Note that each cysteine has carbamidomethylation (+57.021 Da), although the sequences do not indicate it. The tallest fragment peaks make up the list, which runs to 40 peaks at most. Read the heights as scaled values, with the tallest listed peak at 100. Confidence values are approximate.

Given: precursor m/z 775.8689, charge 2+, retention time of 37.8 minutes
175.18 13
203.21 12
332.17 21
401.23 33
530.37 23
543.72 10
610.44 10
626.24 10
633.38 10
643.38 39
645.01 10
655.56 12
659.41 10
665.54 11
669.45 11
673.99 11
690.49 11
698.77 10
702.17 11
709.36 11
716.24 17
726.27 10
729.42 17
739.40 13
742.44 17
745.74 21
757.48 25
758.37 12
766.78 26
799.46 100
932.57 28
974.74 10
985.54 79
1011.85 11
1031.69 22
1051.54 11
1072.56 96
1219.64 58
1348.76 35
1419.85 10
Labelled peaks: 175.18 y1 +R | 401.23 y3 +PE | 530.37 y4 +E | 643.38 y5 +L | 742.44 y6 +V | 799.46 y7 +G | 985.54 y8 +W | 1072.56 y9 +S | 1219.64 y10 +F | 610.44 y10++ | 1348.76 y11 +E | 1419.85 y12 +A | 203.21 b2 +MA | 332.17 b3 +E | 766.78 prec-H2O++
ID: MAEFSWGVLEPER, 99%
Modifications: none
Theoretical neutral mass: 1549.7235 Da
Error: -0.2 ppm
Cleavages seen: 11 of 12
Order not fixed by the main ion series: P11-E12

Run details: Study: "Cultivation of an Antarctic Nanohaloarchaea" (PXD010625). Sample conditions: run type: fraction series; organism: Candidatus Nanohaloarchaeum antarcticus with Halorubrum lacusprofundi (enrichment co-culture); material: cells (whole cell protein extract); extract: SDS-PAGE gel slice, in-gel trypsin digest; fraction: gel slice 95-175 kDa. Protease for the digest: trypsin. Recorded on Orbitrap Fusion Lumos. Fragment masses are of low resolution, good to about 0.5 m/z.